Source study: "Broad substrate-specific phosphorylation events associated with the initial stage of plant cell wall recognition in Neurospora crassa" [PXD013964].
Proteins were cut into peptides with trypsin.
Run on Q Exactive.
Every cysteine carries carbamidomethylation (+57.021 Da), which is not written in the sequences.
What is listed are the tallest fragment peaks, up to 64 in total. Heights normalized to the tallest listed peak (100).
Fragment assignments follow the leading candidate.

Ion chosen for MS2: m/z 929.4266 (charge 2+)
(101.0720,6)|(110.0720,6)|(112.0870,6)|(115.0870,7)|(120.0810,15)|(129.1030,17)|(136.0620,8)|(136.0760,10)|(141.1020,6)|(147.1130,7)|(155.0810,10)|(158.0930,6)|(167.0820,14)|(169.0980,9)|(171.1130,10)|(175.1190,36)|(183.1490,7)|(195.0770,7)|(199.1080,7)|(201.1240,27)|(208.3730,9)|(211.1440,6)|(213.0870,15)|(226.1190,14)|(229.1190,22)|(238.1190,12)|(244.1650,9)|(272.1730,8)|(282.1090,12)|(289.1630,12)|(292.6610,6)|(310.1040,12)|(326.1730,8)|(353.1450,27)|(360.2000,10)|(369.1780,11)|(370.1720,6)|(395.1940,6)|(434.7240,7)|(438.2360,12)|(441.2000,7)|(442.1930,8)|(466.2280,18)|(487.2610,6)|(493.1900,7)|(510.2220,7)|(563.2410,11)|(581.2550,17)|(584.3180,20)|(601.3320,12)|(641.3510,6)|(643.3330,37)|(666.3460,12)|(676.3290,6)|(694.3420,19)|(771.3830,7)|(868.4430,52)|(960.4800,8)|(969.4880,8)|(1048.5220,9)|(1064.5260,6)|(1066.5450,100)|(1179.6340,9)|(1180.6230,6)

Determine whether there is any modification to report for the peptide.
Yes, specifically phosphorylation on S4.

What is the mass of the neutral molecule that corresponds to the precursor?
It is 1856.839 Da, since (m/z − 1.00728) × 2 gives that value.

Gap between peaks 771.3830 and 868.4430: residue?
The distance between the peaks is 97.0600, which fits the residue mass of proline (P), 97.0528.

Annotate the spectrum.
175.1190 -> y1 +R; 289.1630 -> y3 +GG; 360.2000 -> y4 +A; 643.3330 -> y6 +PW; 771.3830 -> y8 +GA; 868.4430 -> y9 +P; 434.7240 -> y9(2+); 969.4880 -> y10 +T; 1066.5450 -> y11 +P; 1179.6340 -> y12 +L; 229.1190 -> b2 +DL; 158.0930 -> y1-NH3; 1048.5220 -> y11-H2O; 369.1780 -> b4-H3PO4; 466.2280 -> b5-H3PO4; 581.2550 -> b6-H3PO4; 694.3420 -> b7-H3PO4; 201.1240 -> a2; 141.1020 -> int AP-CO; 155.0810 -> int PG; 169.0980 -> int AP; 171.1130 -> int PT-CO; 183.1490 -> int LP-CO; 199.1080 -> int PT; 211.1440 -> int LP; 213.0870 -> int PD; 226.1190 -> int PGA; 326.1730 -> int PDL; 112.0870 -> imm. R-NH3

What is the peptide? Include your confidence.
DLAS(+79.97)PDLPTPGAPWAGGR, 0.99

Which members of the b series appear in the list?
b2.

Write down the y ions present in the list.
y1, y3, y4, y6, y8, y9, y10, y11 and y12.

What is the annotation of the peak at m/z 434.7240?
The ion observed at m/z 434.7240 is y9(2+). It represents the last 9 residues (PGAPWAGGR), charge 2+.

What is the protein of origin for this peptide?
alpha-1,3-glucan synthase (NCU08132, Q7S4J9), residues 1704 to 1721.